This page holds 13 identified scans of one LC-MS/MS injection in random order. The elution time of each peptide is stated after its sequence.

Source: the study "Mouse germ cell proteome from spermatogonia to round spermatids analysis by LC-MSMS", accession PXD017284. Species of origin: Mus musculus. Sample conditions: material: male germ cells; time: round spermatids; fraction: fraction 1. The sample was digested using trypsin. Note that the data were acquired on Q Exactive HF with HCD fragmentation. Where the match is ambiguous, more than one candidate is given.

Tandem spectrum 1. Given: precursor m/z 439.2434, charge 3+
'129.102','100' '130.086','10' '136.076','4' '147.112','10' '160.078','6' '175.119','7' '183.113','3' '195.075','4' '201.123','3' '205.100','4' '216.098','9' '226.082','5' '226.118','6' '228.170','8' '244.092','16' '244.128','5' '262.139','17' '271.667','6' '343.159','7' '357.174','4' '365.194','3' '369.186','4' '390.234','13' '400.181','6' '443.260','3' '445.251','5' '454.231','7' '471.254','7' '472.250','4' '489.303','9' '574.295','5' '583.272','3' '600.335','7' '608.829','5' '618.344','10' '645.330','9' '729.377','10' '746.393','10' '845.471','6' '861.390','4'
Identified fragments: y1 +K (147.112), y2 +D (262.139), y3 +K (390.234), y4 +V (489.303), y5 +E (618.344), y7 +VQ (845.471), y10 2+ +KNE (608.829), b2 +VK (228.170), b4 +NE (471.254), y1-H2O (129.102), y1-NH3 (130.086), y2-H2O (244.128), y5-H2O (600.335), y6-NH3 (729.377), y6-NH3 2+ (365.194), b4-NH3 (454.231), a4 (443.260), int. NEV (343.159), int. EVQ (357.174)
Possible sequences:
1) VKNEVQEVKDK 99%
Elution time: 13.5 minutes

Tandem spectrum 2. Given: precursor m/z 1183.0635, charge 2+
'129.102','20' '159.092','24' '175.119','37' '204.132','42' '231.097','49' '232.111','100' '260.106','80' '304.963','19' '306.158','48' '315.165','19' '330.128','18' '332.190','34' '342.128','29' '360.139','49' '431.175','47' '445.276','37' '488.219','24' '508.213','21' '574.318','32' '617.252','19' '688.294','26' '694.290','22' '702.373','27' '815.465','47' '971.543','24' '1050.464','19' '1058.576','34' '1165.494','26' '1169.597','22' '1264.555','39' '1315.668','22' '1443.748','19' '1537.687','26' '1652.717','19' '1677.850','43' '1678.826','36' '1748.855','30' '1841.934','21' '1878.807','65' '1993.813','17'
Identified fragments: y2 +GK (204.132), y3 +Q (332.190), y4 +L (445.276), y5 +E (574.318), y6 +Q (702.373), y7 +L (815.465), y9 +GV (971.543), y10 +S (1058.576), y12 +EQ (1315.668), y13 +Q (1443.748), y15 +SF (1677.850), y16 +A (1748.855), b2 +TE (231.097), b3 +E (360.139), b4 +A (431.175), b5 +W (617.252), b6 +A (688.294), b9 +SFQ (1050.464), y1-H2O (129.102), y3-NH3 (315.165), y11-NH3 (1169.597), b3-H2O (342.128), int. EEA (330.128), imm. W (159.092)
Possible sequences:
1) TEEAWASFQEQSGVLQELQGK 99%
Elution time: 78.5 minutes

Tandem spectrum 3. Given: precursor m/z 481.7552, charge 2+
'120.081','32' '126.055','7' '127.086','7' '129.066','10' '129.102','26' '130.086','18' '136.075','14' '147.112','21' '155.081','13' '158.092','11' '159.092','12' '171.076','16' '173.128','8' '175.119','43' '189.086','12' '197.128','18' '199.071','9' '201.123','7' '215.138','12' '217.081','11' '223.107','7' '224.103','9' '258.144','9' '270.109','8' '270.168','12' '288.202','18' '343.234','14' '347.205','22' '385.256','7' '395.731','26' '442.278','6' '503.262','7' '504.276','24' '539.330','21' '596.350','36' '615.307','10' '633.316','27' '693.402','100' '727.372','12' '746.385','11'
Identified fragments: y1 +R (175.119), y2 +L (288.202), y4 +PG (442.278), y5 +P (539.330), y5 2+ (270.168), y6 +G (596.350), y7 +P (693.402), y7 2+ (347.205), y8 2+ +P (395.731), b3 +DGP (270.109), y1-NH3 (158.092), int. GP-CO (127.086), int. GP (155.081), int. PPGPPG (503.262)
Possible sequences:
1) DGPPGPPGLR 99%
Elution time: 32.0 minutes

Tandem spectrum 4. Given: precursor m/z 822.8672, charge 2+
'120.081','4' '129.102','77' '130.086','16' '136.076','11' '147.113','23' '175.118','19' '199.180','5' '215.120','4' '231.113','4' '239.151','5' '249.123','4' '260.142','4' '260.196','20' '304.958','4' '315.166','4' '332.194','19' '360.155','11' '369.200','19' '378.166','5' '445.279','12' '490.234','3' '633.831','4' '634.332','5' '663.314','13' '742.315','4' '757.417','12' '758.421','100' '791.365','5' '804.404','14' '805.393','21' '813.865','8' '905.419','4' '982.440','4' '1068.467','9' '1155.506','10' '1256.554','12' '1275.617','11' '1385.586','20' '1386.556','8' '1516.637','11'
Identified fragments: y1 +K (147.113), y2 +L (260.196), y5 +C(cam)QD (663.314), y6 +Q (791.365), y7 +N (905.419), y8 +Y (1068.467), y9 +S (1155.506), y10 +T (1256.554), y11 +E (1385.586), y12 +M (1516.637), b2 +KM (260.142), b4 +ET (490.234), b8 (982.440), y1-H2O (129.102), y1-NH3 (130.086), p-H2O 2+ (813.865), imm. Y (136.076)
Possible sequences:
1) KMETSYNQC(cam)QDLK 99%
Elution time: 22.3 minutes

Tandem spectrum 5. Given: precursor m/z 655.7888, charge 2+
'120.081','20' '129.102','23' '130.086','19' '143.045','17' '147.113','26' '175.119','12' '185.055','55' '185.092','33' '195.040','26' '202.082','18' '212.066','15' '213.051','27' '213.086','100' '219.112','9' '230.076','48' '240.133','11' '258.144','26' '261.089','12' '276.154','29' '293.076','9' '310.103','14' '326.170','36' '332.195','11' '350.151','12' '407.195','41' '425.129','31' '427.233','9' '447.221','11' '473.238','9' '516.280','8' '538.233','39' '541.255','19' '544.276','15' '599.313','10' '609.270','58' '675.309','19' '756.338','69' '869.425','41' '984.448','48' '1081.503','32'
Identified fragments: y1 +K (147.113), y2 +E (276.154), y3 +M (407.195), y4 +M (538.233), y5 +A (609.270), y6 +F (756.338), y7 +L (869.425), y8 +D (984.448), y9 +P (1081.503), y9 2+ (541.255), b2 +DN (230.076), y1-H2O (129.102), y1-NH3 (130.086), y2-H2O (258.144), b2-H2O (212.066), b2-NH3 (213.051), b3-NH3 (310.103), b4-NH3 (425.129), a2 (202.082), int. PD-CO (185.092), int. PD (213.086), int. FA (219.112), int. ME (261.089), int. PDL (326.170), int. LFA (332.195), int. FAM (350.151), int. DLFA (447.221), int. PDLF (473.238), int. PDLFA (544.276), imm. F (120.081)
Possible sequences:
1) DNPDLFAMMEK 99%
Elution time: 74.9 minutes

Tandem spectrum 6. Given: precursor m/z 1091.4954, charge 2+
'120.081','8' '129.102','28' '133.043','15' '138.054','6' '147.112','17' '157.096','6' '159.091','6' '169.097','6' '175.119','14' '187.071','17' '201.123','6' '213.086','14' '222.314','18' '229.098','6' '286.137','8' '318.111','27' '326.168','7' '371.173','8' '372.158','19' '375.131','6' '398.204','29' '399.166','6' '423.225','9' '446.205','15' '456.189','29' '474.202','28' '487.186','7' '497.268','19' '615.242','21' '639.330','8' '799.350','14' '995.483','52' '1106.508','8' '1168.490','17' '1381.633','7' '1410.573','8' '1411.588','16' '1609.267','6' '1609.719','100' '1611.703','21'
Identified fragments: y1 +K (147.112), y5 (639.330), y8 +PVC(cam) (995.483), y11 +EEQ (1381.633), y13 +PM (1609.719), b2 +EG (187.071), b3 +M (318.111), b5 +VG (474.202), y1-H2O (129.102), y9-NH3 (1106.508), b4-H2O (399.166), b5-H2O (456.189), a5 (446.205), int. VG (157.096), int. PM (229.098), int. PMEE (487.186), int. PMEEQ (615.242), imm. C(cam) (133.043)
Possible sequences:
1) EGMVGVPMEEQPVC(cam)SYLEK 99%
Elution time: 71.1 minutes

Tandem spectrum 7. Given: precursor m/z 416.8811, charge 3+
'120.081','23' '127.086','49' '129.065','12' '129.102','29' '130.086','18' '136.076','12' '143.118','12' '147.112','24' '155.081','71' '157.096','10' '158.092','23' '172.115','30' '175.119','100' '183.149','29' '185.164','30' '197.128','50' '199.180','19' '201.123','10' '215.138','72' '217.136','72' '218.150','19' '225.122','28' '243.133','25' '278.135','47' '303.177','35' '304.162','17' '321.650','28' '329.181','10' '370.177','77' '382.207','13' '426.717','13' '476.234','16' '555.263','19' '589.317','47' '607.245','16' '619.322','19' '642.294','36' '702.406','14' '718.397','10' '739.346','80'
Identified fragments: y1 +R (175.119), y3 +AG (303.177), y5 +HD (555.263), y5 2+ (278.135), y6 +S (642.294), y6 2+ (321.650), y7 +P (739.346), y7 2+ (370.177), y8 2+ +L (426.717), b2 +EL (243.133), y1-NH3 (158.092), b2-H2O (225.122), a2 (215.138), int. GP-CO (127.086), int. AG (129.065), int. GP (155.081)
Possible sequences:
1) ELGPLPSHDAGR 99%
Elution time: 27.4 minutes

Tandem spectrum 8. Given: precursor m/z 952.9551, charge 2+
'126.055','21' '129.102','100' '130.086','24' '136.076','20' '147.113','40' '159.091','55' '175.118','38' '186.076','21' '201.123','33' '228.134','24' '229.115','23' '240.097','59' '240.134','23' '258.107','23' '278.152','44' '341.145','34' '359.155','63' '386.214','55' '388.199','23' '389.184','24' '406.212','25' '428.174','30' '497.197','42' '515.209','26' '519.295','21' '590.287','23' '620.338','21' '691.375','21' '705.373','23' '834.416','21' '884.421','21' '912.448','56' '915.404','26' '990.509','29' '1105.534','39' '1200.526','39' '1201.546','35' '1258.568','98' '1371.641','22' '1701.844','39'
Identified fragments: y1 +K (147.113), y2 +M (278.152), y3 +Q (406.212), y4 +L (519.295), y5 +W (705.373), y6 +E (834.416), y8 +GV (990.509), y9 +D (1105.534), b8 (915.404), b11 +GVE (1200.526), y1-H2O (129.102), y1-NH3 (130.086), y3-H2O (388.199), y3-NH3 (389.184), b2-H2O (240.134), imm. W (159.091)
Possible sequences:
1) KEGEENIDGVEWLQMK 99%
Elution time: 64.9 minutes

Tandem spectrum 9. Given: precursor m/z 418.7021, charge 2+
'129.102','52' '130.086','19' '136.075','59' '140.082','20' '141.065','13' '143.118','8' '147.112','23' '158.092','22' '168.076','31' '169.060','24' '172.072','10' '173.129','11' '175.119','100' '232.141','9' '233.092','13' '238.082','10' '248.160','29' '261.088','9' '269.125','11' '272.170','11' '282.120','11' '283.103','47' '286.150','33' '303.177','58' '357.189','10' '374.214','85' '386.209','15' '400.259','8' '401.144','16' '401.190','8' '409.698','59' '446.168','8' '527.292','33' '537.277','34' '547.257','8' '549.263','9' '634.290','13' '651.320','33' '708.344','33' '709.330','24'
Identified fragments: y1 +R (175.119), y2 +Q (303.177), y3 +A (374.214), y4 +Y (537.277), y5 +N (651.320), y6 +G (708.344), y2-NH3 (286.150), y3-NH3 (357.189), y5-NH3 (634.290), b2-H2O (168.076), b2-NH3 (169.060), b3-H2O (282.120), b3-NH3 (283.103), b4-NH3 (446.168), a2 (158.092), p-H2O 2+ (409.698), int. GN (172.072), imm. Y (136.075)
Possible sequences:
1) QGNYAQR 99%
Elution time: 12.4 minutes

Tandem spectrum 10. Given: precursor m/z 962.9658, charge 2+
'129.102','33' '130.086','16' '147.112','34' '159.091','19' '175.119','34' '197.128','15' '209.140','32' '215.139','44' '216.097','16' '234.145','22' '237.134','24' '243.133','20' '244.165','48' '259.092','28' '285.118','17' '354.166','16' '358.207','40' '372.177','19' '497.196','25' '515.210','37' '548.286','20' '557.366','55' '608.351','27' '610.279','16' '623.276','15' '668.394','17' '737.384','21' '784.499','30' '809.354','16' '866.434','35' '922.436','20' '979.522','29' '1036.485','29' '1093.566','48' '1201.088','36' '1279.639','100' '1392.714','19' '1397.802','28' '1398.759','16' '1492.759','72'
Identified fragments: y1 +K (147.112), y2 +P (244.165), y3 +N (358.207), y5 +HI (608.351), y6 +E (737.384), y7 +E (866.434), y8 +I (979.522), y9 +N (1093.566), y10 +W (1279.639), y11 +I (1392.714), y1-H2O (129.102), y1-NH3 (130.086), b5-H2O (515.210), int. IEE-H2O (354.166), int. IEE (372.177), imm. W (159.091)
Possible sequences:
1) ETTNSIWNIEEHINPK 99%
Elution time: 64.3 minutes

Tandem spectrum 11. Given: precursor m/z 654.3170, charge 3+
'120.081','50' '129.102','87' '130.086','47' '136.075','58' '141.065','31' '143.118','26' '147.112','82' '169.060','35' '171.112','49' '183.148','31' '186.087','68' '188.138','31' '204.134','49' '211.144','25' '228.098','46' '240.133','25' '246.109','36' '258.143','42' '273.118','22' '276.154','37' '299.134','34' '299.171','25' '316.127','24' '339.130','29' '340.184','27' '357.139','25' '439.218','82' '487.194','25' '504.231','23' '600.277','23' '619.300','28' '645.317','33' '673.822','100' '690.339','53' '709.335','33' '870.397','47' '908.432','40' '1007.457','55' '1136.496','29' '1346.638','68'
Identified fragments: y1 +K (147.112), y2 +E (276.154), y3 +Y (439.218), y7 (870.397), y8 +H (1007.457), y8 2+ (504.231), y9 +E (1136.496), y11 +PL (1346.638), y11 2+ (673.822), y12 2+ +A (709.335), b2 +LG (171.112), b3 +Q (299.171), y1-H2O (129.102), y1-NH3 (130.086), y2-H2O (258.143), a2 (143.118), int. PL-CO (183.148), int. GQ (186.087), int. PL (211.144), int. SGT-H2O (228.098), int. SGT (246.109), int. GQS (273.118), int. PLE (340.184), imm. Y (136.075)
Possible sequences:
1) LGQSGTAPLEHC(cam)TAVYEK 99%
Elution time: 36.6 minutes

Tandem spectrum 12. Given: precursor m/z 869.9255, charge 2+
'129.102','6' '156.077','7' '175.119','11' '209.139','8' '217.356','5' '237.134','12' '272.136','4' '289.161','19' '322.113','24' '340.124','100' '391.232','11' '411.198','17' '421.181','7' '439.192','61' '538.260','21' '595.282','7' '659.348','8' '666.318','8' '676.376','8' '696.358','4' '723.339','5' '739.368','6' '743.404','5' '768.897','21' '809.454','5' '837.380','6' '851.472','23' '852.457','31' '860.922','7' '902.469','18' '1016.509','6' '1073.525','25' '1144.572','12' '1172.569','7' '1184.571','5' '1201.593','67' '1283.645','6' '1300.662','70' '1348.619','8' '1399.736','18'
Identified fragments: y3 +PFK (391.232), y5 +RE (676.376), y7 +PE (902.469), y8 +N (1016.509), y9 +G (1073.525), y10 +A (1144.572), y11 +G (1201.593), y12 +V (1300.662), y13 +V (1399.736), y14 2+ +H (768.897), b3 +SDH (340.124), b4 +V (439.192), b5 +V (538.260), b6 +G (595.282), b7 +A (666.318), b8 +G (723.339), b9 +N (837.380), b13 (1348.619), y1-H2O (129.102), y5-NH3 (659.348), y11-NH3 (1184.571), y12-NH3 (1283.645), b3-H2O (322.113), b4-H2O (421.181), a4 (411.198), p-H2O 2+ (860.922), int. HV-CO (209.139), int. HV (237.134)
Possible sequences:
1) SDHVVGAGNPEREPFK 99%
Elution time: 24.9 minutes

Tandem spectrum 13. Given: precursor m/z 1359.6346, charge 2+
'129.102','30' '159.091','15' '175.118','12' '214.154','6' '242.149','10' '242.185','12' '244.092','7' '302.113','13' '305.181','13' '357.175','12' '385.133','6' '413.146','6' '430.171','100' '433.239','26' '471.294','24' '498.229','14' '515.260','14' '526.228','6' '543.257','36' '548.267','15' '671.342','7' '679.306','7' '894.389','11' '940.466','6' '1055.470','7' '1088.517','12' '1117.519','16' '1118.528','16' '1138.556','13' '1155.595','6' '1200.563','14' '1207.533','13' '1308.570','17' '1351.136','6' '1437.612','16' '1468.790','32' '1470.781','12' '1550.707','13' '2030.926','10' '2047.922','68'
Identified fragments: y3 +SAK (305.181), y4 +Q (433.239), y5 +D (548.267), y6 +M (679.306), y8 +NT (894.389), y11 +GQQ (1207.533), y12 +T (1308.570), y13 +E (1437.612), y14 +I (1550.707), y19 (2047.922), y20 2+ +K (1088.517), b2 +WD (302.113), b3 +Q (430.171), b4 +L (543.257), b5 +K (671.342), b9 (1055.470), y1-H2O (129.102), y22-NH3 2+ (1200.563), b3-NH3 (413.146), b4-NH3 (526.228), a4 (515.260), p-NH3 2+ (1351.136), int. QL-CO (214.154), int. QL (242.149), int. LK (242.185), int. DQ (244.092), int. DQL (357.175), int. PGDD (385.133), imm. W (159.091)
Possible sequences:
1) WDQLKPGDDIIETGQQNTMDQSAK 99%
Elution time: 56.0 minutes